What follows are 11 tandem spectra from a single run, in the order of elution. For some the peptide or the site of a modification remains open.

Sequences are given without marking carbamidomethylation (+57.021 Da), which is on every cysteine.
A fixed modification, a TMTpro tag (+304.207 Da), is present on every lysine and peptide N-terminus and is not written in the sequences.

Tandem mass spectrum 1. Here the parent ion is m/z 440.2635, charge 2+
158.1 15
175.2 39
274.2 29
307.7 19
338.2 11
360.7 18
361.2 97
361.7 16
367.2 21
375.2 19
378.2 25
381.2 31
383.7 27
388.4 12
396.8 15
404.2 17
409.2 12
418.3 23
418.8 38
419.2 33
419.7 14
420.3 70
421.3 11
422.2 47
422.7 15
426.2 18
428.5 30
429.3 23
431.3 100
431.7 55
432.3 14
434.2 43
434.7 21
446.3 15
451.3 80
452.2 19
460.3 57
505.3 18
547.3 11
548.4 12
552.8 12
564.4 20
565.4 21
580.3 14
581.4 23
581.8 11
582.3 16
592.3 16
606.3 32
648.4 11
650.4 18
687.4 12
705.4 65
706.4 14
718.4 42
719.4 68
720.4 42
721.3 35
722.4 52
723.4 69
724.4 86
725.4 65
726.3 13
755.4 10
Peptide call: none found
Observed mass: 878.512 Da

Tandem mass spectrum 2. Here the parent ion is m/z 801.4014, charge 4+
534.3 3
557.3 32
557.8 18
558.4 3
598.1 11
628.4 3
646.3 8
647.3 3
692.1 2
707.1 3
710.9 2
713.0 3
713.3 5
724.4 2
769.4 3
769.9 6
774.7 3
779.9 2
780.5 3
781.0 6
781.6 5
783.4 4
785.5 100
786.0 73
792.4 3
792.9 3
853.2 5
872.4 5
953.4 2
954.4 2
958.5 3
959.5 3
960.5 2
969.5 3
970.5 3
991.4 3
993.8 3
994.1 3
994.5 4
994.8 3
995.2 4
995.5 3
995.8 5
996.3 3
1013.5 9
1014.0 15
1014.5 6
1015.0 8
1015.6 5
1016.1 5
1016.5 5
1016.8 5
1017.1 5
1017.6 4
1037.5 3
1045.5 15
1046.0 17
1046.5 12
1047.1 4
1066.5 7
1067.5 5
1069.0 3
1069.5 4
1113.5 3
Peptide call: SPRPQQDPARPQEPTM(+15.99)PPPETPSEGR, probability 80%; else another sequence or form, probability 20%
Observed mass: 3201.576 Da
Fragment matches:
534.3 3 n/a
557.3 32 b7++
557.8 18 n/a
558.4 3 n/a
598.1 11 b13+++
628.4 3 n/a
646.3 8 y6
647.3 3 y6 isotope
692.1 2 n/a
707.1 3 n/a
710.9 2 n/a
713.0 3 n/a
713.3 5 n/a
724.4 2 n/a
769.4 3 n/a
769.9 6 n/a
774.7 3 n/a
779.9 2 n/a
780.5 3 n/a
781.0 6 n/a
781.6 5 n/a
783.4 4 n/a
785.5 100 n/a
786.0 73 n/a
792.4 3 n/a
792.9 3 n/a
853.2 5 n/a
872.4 5 y8
953.4 2 n/a
954.4 2 n/a
958.5 3 n/a
959.5 3 n/a
960.5 2 n/a
969.5 3 y9
970.5 3 y9 isotope
991.4 3 n/a
993.8 3 n/a
994.1 3 n/a
994.5 4 n/a
994.8 3 n/a
995.2 4 n/a
995.5 3 n/a
995.8 5 n/a
996.3 3 n/a
1013.5 9 n/a
1014.0 15 n/a
1014.5 6 n/a
1015.0 8 n/a
1015.6 5 n/a
1016.1 5 n/a
1016.5 5 n/a
1016.8 5 n/a
1017.1 5 n/a
1017.6 4 n/a
1037.5 3 n/a
1045.5 15 y19++
1046.0 17 n/a
1046.5 12 n/a
1047.1 4 n/a
1066.5 7 y10
1067.5 5 y10 isotope
1069.0 3 n/a
1069.5 4 n/a
1113.5 3 b7

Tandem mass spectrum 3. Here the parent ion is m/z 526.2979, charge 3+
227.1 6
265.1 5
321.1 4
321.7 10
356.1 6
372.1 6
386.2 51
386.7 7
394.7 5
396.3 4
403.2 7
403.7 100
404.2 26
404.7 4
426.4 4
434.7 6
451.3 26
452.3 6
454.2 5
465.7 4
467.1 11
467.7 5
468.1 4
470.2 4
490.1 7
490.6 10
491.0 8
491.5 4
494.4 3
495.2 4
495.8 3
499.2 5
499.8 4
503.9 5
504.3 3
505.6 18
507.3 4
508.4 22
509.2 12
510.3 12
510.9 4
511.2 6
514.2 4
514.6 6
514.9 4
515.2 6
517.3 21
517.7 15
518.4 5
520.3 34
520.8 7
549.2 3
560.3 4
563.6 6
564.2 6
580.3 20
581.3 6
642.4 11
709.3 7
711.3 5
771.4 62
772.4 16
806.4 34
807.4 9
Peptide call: SHLEPEEK, probability 90%
Cleavages seen: 5 of 7
Protein match: HIRA-interacting protein 3 (HIRIP3, Q9BW71)
Protein's organism: Homo sapiens
Observed mass: 1575.872 Da
Residues whose order the peaks leave open: S1-L3
Fragment matches:
227.1 6 n/a
265.1 5 n/a
321.1 4 n/a
321.7 10 b3++
356.1 6 n/a
372.1 6 n/a
386.2 51 b4++
386.7 7 n/a
394.7 5 n/a
396.3 4 n/a
403.2 7 n/a
403.7 100 y4++
404.2 26 n/a
404.7 4 n/a
426.4 4 n/a
434.7 6 b5++
451.3 26 y1
452.3 6 y1 isotope
454.2 5 n/a
465.7 4 n/a
467.1 11 n/a
467.7 5 n/a
468.1 4 n/a
470.2 4 n/a
490.1 7 n/a
490.6 10 n/a
491.0 8 n/a
491.5 4 n/a
494.4 3 n/a
495.2 4 n/a
495.8 3 n/a
499.2 5 b6++
499.8 4 n/a
503.9 5 n/a
504.3 3 n/a
505.6 18 n/a
507.3 4 n/a
508.4 22 n/a
509.2 12 n/a
510.3 12 n/a
510.9 4 n/a
511.2 6 n/a
514.2 4 n/a
514.6 6 n/a
514.9 4 n/a
515.2 6 n/a
517.3 21 n/a
517.7 15 n/a
518.4 5 n/a
520.3 34 parent-H2O+++
520.8 7 n/a
549.2 3 n/a
560.3 4 n/a
563.6 6 n/a
564.2 6 n/a
580.3 20 y2
581.3 6 y2 isotope
642.4 11 b3
709.3 7 y3
711.3 5 n/a
771.4 62 b4
772.4 16 b4 isotope
806.4 34 y4
807.4 9 y4 isotope

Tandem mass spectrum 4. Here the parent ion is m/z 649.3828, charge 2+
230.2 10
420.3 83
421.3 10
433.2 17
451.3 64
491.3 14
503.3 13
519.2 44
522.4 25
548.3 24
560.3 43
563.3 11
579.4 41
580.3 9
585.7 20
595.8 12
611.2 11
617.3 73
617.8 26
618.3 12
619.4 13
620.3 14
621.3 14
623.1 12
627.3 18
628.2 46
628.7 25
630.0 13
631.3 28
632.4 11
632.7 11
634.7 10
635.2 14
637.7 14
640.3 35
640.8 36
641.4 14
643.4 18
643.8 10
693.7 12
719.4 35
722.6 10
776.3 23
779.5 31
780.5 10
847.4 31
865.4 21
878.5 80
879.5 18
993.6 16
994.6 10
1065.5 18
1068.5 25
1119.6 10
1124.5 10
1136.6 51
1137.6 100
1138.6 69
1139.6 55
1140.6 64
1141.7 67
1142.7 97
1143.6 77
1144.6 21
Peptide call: DAGDLAK, probability 60%; else AGDIDAK, probability 5%; else another sequence or form, probability 35%
Different peptides fit this precursor.
Observed mass: 1296.751 Da
Fragment matches (first sequence):
230.2 10 n/a
420.3 83 b1
421.3 10 b1 isotope
433.2 17 y1-H2O
451.3 64 y1
491.3 14 b2
503.3 13 n/a
519.2 44 n/a
522.4 25 y2
548.3 24 b3
560.3 43 n/a
563.3 11 n/a
579.4 41 n/a
580.3 9 n/a
585.7 20 n/a
595.8 12 n/a
611.2 11 n/a
617.3 73 n/a
617.8 26 n/a
618.3 12 n/a
619.4 13 n/a
620.3 14 n/a
621.3 14 n/a
623.1 12 n/a
627.3 18 n/a
628.2 46 n/a
628.7 25 n/a
630.0 13 n/a
631.3 28 n/a
632.4 11 n/a
632.7 11 n/a
634.7 10 n/a
635.2 14 n/a
637.7 14 n/a
640.3 35 parent-H2O++
640.8 36 n/a
641.4 14 n/a
643.4 18 n/a
643.8 10 n/a
693.7 12 n/a
719.4 35 n/a
722.6 10 n/a
776.3 23 b5
779.5 31 n/a
780.5 10 n/a
847.4 31 b6
865.4 21 n/a
878.5 80 y6
879.5 18 y6 isotope
993.6 16 n/a
994.6 10 n/a
1065.5 18 n/a
1068.5 25 n/a
1119.6 10 n/a
1124.5 10 n/a
1136.6 51 n/a
1137.6 100 n/a
1138.6 69 n/a
1139.6 55 n/a
1140.6 64 n/a
1141.7 67 n/a
1142.7 97 n/a
1143.6 77 n/a
1144.6 21 n/a

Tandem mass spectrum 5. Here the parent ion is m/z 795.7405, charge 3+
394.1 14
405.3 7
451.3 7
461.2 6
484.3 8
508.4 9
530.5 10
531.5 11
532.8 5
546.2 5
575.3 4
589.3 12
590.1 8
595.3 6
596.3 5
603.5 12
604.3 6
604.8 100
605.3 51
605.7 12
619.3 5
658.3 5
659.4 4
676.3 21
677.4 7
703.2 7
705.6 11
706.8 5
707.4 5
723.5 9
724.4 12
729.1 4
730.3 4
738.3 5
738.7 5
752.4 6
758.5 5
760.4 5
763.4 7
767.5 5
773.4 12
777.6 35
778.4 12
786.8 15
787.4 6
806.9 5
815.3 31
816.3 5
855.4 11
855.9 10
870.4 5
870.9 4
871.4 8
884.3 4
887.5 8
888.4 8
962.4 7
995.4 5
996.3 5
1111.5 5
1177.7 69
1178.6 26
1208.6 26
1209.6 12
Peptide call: GEGAGPPPPLPPAQPGAEGGGDR, probability 90%
Cleavages seen: 9 of 22
Observed mass: 2384.200 Da
Residues whose order the peaks leave open: G1-A4, P9-L10, P12-Q14, P15-E18, G19-R23
Fragment matches:
394.1 14 n/a
405.3 7 n/a
451.3 7 n/a
461.2 6 y5
484.3 8 b8++
508.4 9 n/a
530.5 10 n/a
531.5 11 n/a
532.8 5 n/a
546.2 5 n/a
575.3 4 n/a
589.3 12 n/a
590.1 8 n/a
595.3 6 n/a
596.3 5 n/a
603.5 12 n/a
604.3 6 n/a
604.8 100 y13++
605.3 51 n/a
605.7 12 n/a
619.3 5 b4
658.3 5 b5-H2O
659.4 4 n/a
676.3 21 b5
677.4 7 n/a
703.2 7 n/a
705.6 11 n/a
706.8 5 n/a
707.4 5 n/a
723.5 9 n/a
724.4 12 n/a
729.1 4 n/a
730.3 4 n/a
738.3 5 n/a
738.7 5 n/a
752.4 6 n/a
758.5 5 y16++
760.4 5 n/a
763.4 7 n/a
767.5 5 n/a
773.4 12 b6
777.6 35 n/a
778.4 12 n/a
786.8 15 n/a
787.4 6 n/a
806.9 5 y17++
815.3 31 y9
816.3 5 y9 isotope
855.4 11 y18++
855.9 10 n/a
870.4 5 b7
870.9 4 n/a
871.4 8 n/a
884.3 4 n/a
887.5 8 n/a
888.4 8 n/a
962.4 7 n/a
995.4 5 n/a
996.3 5 n/a
1111.5 5 y12
1177.7 69 b10
1178.6 26 b10 isotope
1208.6 26 y13
1209.6 12 y13 isotope

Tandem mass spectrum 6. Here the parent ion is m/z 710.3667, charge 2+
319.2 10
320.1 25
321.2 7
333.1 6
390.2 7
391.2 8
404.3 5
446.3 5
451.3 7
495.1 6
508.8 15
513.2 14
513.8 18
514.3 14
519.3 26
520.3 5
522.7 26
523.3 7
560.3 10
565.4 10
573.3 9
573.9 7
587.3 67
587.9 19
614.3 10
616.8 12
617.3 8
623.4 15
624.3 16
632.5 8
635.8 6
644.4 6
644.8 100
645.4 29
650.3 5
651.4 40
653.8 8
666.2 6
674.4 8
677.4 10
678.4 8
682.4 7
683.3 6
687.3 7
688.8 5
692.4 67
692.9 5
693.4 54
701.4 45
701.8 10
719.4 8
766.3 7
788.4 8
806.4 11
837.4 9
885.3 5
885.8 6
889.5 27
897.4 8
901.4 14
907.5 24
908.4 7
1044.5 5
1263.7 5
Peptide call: VDLSSTHEDL, probability 99%
Cleavages seen: 9 of 9
Protein match: Voltage-gated purine nucleotide uniporter SLC17A9 (SLC17A9, Q9BYT1)
Protein's organism: Homo sapiens
Observed mass: 1418.719 Da
Residues whose order the peaks leave open: none
Fragment matches:
319.2 10 n/a
320.1 25 n/a
321.2 7 n/a
333.1 6 n/a
390.2 7 n/a
391.2 8 n/a
404.3 5 b1
446.3 5 n/a
451.3 7 y8++
495.1 6 n/a
508.8 15 y9++
513.2 14 y4
513.8 18 n/a
514.3 14 n/a
519.3 26 b2
520.3 5 b2 isotope
522.7 26 n/a
523.3 7 n/a
560.3 10 n/a
565.4 10 n/a
573.3 9 n/a
573.9 7 n/a
587.3 67 b8++
587.9 19 n/a
614.3 10 y5
616.8 12 n/a
617.3 8 n/a
623.4 15 n/a
624.3 16 n/a
632.5 8 b3
635.8 6 n/a
644.4 6 n/a
644.8 100 b9++
645.4 29 n/a
650.3 5 n/a
651.4 40 n/a
653.8 8 n/a
666.2 6 n/a
674.4 8 n/a
677.4 10 n/a
678.4 8 n/a
682.4 7 n/a
683.3 6 n/a
687.3 7 n/a
688.8 5 n/a
692.4 67 n/a
692.9 5 n/a
693.4 54 n/a
701.4 45 n/a
701.8 10 n/a
719.4 8 b4
766.3 7 n/a
788.4 8 n/a
806.4 11 b5
837.4 9 n/a
885.3 5 n/a
885.8 6 n/a
889.5 27 b6-H2O
897.4 8 n/a
901.4 14 y8
907.5 24 b6
908.4 7 b6 isotope
1044.5 5 b7
1263.7 5 n/a

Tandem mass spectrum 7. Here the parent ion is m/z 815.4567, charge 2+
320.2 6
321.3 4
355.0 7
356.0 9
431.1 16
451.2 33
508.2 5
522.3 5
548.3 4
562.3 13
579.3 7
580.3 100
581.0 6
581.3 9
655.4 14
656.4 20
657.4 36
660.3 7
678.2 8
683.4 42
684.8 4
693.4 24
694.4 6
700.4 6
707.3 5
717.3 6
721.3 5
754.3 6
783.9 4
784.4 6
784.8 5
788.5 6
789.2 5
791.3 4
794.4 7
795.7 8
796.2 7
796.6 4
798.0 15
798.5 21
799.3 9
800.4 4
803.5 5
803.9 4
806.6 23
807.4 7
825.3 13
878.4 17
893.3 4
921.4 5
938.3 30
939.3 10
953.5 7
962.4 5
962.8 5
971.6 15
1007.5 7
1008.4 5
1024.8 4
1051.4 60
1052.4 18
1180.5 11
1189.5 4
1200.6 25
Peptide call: EEQNFVQK, probability 70%; else another sequence or form, probability 30%
Observed mass: 1628.899 Da
Fragment matches:
320.2 6 n/a
321.3 4 n/a
355.0 7 n/a
356.0 9 n/a
431.1 16 n/a
451.2 33 y1
508.2 5 n/a
522.3 5 n/a
548.3 4 n/a
562.3 13 y2-NH3
579.3 7 y2
580.3 100 n/a
581.0 6 n/a
581.3 9 n/a
655.4 14 n/a
656.4 20 n/a
657.4 36 n/a
660.3 7 y3-H2O
678.2 8 y3
683.4 42 n/a
684.8 4 n/a
693.4 24 n/a
694.4 6 n/a
700.4 6 n/a
707.3 5 n/a
717.3 6 n/a
721.3 5 n/a
754.3 6 n/a
783.9 4 n/a
784.4 6 n/a
784.8 5 n/a
788.5 6 n/a
789.2 5 n/a
791.3 4 n/a
794.4 7 n/a
795.7 8 n/a
796.2 7 n/a
796.6 4 n/a
798.0 15 n/a
798.5 21 n/a
799.3 9 n/a
800.4 4 n/a
803.5 5 n/a
803.9 4 n/a
806.6 23 n/a
807.4 7 n/a
825.3 13 y4
878.4 17 n/a
893.3 4 n/a
921.4 5 n/a
938.3 30 n/a
939.3 10 n/a
953.5 7 n/a
962.4 5 n/a
962.8 5 n/a
971.6 15 n/a
1007.5 7 n/a
1008.4 5 n/a
1024.8 4 n/a
1051.4 60 b6
1052.4 18 b6 isotope
1180.5 11 n/a
1189.5 4 n/a
1200.6 25 n/a

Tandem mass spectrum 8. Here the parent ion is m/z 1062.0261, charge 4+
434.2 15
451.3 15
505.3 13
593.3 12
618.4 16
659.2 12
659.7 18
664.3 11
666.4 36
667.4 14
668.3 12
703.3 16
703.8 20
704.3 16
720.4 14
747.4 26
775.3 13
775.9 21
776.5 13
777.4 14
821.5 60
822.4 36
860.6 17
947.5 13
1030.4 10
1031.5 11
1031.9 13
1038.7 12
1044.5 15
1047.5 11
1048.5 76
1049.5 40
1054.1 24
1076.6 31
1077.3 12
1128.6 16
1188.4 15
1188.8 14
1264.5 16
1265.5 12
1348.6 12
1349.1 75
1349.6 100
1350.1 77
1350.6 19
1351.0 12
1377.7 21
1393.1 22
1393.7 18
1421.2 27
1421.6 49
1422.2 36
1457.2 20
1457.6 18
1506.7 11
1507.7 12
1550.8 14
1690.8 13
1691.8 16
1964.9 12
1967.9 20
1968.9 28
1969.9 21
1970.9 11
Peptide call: SAQETPESSLAGSPDTESPVLVNDYEAESGNISQK, probability 90%
Cleavages seen: 7 of 34
Protein match: Pericentriolar material 1 protein (PCM1, Q15154)
Protein's organism: Homo sapiens
Observed mass: 4244.075 Da
Residues whose order the peaks leave open: S1-E4, P6-E7, S8-A11, G12-S13, P14-I32, S33-Q34
Fragment matches:
434.2 15 y1-NH3
451.3 15 y1
505.3 13 n/a
593.3 12 n/a
618.4 16 n/a
659.2 12 n/a
659.7 18 n/a
664.3 11 n/a
666.4 36 y3
667.4 14 y3 isotope
668.3 12 n/a
703.3 16 b4-NH3 or b11++
703.8 20 n/a
704.3 16 n/a
720.4 14 b4
747.4 26 n/a
775.3 13 n/a
775.9 21 n/a
776.5 13 n/a
777.4 14 n/a
821.5 60 b5
822.4 36 b5 isotope
860.6 17 n/a
947.5 13 n/a
1030.4 10 b7-NH3
1031.5 11 n/a
1031.9 13 n/a
1038.7 12 n/a
1044.5 15 n/a
1047.5 11 b7
1048.5 76 n/a
1049.5 40 n/a
1054.1 24 n/a
1076.6 31 n/a
1077.3 12 n/a
1128.6 16 n/a
1188.4 15 n/a
1188.8 14 n/a
1264.5 16 n/a
1265.5 12 n/a
1348.6 12 n/a
1349.1 75 y22++
1349.6 100 b24-H2O++ or y10-NH3
1350.1 77 n/a
1350.6 19 n/a
1351.0 12 n/a
1377.7 21 a11
1393.1 22 n/a
1393.7 18 n/a
1421.2 27 y24++
1421.6 49 n/a
1422.2 36 n/a
1457.2 20 n/a
1457.6 18 n/a
1506.7 11 n/a
1507.7 12 n/a
1550.8 14 n/a
1690.8 13 n/a
1691.8 16 n/a
1964.9 12 n/a
1967.9 20 n/a
1968.9 28 n/a
1969.9 21 n/a
1970.9 11 n/a

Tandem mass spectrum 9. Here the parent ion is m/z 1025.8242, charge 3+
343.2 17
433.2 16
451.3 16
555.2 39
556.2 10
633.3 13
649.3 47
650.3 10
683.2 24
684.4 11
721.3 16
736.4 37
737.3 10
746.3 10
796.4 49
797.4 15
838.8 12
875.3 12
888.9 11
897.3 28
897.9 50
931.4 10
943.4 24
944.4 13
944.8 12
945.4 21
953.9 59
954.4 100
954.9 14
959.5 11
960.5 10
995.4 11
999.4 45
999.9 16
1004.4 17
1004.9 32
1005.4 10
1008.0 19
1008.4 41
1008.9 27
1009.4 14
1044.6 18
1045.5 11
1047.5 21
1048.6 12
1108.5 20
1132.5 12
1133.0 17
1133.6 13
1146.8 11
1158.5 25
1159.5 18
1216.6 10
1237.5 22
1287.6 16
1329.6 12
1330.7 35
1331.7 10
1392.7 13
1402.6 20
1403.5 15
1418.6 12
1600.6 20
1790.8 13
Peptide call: TGCIPDVQADEDALAQQFEQPDPAR, probability 90%
Cleavages seen: 9 of 24
Protein match: Ankyrin repeat and LEM domain-containing protein 1 (ANKLE1, Q8NAG6)
Protein's organism: Homo sapiens
Observed mass: 3074.451 Da
Residues whose order the peaks leave open: T1-I4, P5-V7, Q8-A13, L14-Q16, P21-D22, P23-R25
Fragment matches:
343.2 17 y3
433.2 16 n/a
451.3 16 n/a
555.2 39 y5
556.2 10 y5 isotope
633.3 13 n/a
649.3 47 n/a
650.3 10 n/a
683.2 24 y6
684.4 11 y6 isotope
721.3 16 n/a
736.4 37 b4
737.3 10 b4 isotope
746.3 10 n/a
796.4 49 n/a
797.4 15 n/a
838.8 12 b13++
875.3 12 n/a
888.9 11 n/a
897.3 28 n/a
897.9 50 n/a
931.4 10 b15++ or b6-NH3
943.4 24 n/a
944.4 13 n/a
944.8 12 n/a
945.4 21 n/a
953.9 59 n/a
954.4 100 n/a
954.9 14 n/a
959.5 11 y8
960.5 10 n/a
995.4 11 b16++
999.4 45 n/a
999.9 16 n/a
1004.4 17 n/a
1004.9 32 n/a
1005.4 10 n/a
1008.0 19 n/a
1008.4 41 n/a
1008.9 27 n/a
1009.4 14 n/a
1044.6 18 n/a
1045.5 11 n/a
1047.5 21 b7
1048.6 12 b7 isotope
1108.5 20 n/a
1132.5 12 n/a
1133.0 17 b18++
1133.6 13 n/a
1146.8 11 n/a
1158.5 25 b8-NH3
1159.5 18 b8-NH3 isotope
1216.6 10 n/a
1237.5 22 n/a
1287.6 16 n/a
1329.6 12 n/a
1330.7 35 n/a
1331.7 10 n/a
1392.7 13 n/a
1402.6 20 n/a
1403.5 15 n/a
1418.6 12 n/a
1600.6 20 n/a
1790.8 13 n/a

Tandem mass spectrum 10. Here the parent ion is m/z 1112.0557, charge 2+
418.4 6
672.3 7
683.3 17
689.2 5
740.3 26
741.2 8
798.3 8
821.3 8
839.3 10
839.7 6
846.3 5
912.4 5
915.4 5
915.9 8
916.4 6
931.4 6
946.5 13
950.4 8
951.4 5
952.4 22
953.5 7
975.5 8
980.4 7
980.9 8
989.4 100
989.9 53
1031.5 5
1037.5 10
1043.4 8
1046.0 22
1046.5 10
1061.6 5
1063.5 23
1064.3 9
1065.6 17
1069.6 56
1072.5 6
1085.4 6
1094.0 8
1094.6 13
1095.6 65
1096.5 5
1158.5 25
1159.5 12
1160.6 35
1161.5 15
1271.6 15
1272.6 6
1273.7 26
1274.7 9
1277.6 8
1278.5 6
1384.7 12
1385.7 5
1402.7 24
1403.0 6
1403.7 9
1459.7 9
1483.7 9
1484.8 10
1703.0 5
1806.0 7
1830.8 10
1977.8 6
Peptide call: none found
Observed mass: 2222.097 Da

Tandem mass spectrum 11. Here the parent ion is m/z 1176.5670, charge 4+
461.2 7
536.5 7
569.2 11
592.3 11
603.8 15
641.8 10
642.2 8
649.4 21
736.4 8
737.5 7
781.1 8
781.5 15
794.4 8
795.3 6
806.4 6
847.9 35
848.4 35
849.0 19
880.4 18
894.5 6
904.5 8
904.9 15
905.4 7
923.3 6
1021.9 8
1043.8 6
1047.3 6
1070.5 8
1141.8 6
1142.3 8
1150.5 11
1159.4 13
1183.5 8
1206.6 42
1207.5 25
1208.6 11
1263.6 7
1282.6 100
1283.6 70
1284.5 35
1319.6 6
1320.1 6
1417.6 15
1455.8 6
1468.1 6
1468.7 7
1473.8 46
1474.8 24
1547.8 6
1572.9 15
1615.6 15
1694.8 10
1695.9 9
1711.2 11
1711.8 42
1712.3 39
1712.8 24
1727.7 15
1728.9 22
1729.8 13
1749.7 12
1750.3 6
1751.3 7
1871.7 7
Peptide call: SESGEEM(+15.99)LVPFQDTPVEVEQNTELPDYLPEDESPTK, probability 90%
Cleavages seen: 12 of 35
Protein match: Armadillo repeat-containing protein 1 (ARMC1, Q9NVT9)
Protein's organism: Homo sapiens
Observed mass: 4702.239 Da
Residues whose order the peaks leave open: S1-E5, P10-D13, P15-E23, P25-L28, P29-E32, P34-K36
Fragment matches:
461.2 7 n/a
536.5 7 n/a
569.2 11 n/a
592.3 11 b8++
603.8 15 y8++
641.8 10 b9++
642.2 8 n/a
649.4 21 y3
736.4 8 y4
737.5 7 n/a
781.1 8 n/a
781.5 15 n/a
794.4 8 b5
795.3 6 n/a
806.4 6 n/a
847.9 35 y12++
848.4 35 n/a
849.0 19 n/a
880.4 18 n/a
894.5 6 n/a
904.5 8 n/a
904.9 15 y13++
905.4 7 n/a
923.3 6 b6
1021.9 8 n/a
1043.8 6 n/a
1047.3 6 n/a
1070.5 8 b7
1141.8 6 n/a
1142.3 8 n/a
1150.5 11 n/a
1159.4 13 n/a
1183.5 8 b8
1206.6 42 y8
1207.5 25 y8 isotope
1208.6 11 n/a
1263.6 7 n/a
1282.6 100 b9
1283.6 70 b9 isotope
1284.5 35 n/a
1319.6 6 n/a
1320.1 6 n/a
1417.6 15 y22++
1455.8 6 n/a
1468.1 6 y23++
1468.7 7 n/a
1473.8 46 n/a
1474.8 24 n/a
1547.8 6 n/a
1572.9 15 n/a
1615.6 15 n/a
1694.8 10 y12
1695.9 9 y12 isotope
1711.2 11 n/a
1711.8 42 y27++
1712.3 39 n/a
1712.8 24 n/a
1727.7 15 n/a
1728.9 22 n/a
1729.8 13 n/a
1749.7 12 b28++
1750.3 6 n/a
1751.3 7 n/a
1871.7 7 n/a

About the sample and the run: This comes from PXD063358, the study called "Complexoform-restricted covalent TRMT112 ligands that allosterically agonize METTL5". The origin of the sample is Homo sapiens. Chemical proteomic (activity-based protein profiling) study of bicyclopyrrolidine acrylamide stereoprobes to find proteins they engage stereoselectively in human cancer cells, leading to a TRMT112 ligand that acts only in the METTL5 complex. These runs are fractions of one TMT multiplex from protein-directed ABPP in Ramos cells pretreated with non-alkyne competitors or DMSO and then with stereomatched alkyne probes. Enzymatic digestion was performed using trypsin. Fragmentation by CID. Expect fragment mass errors of up to 0.5 m/z.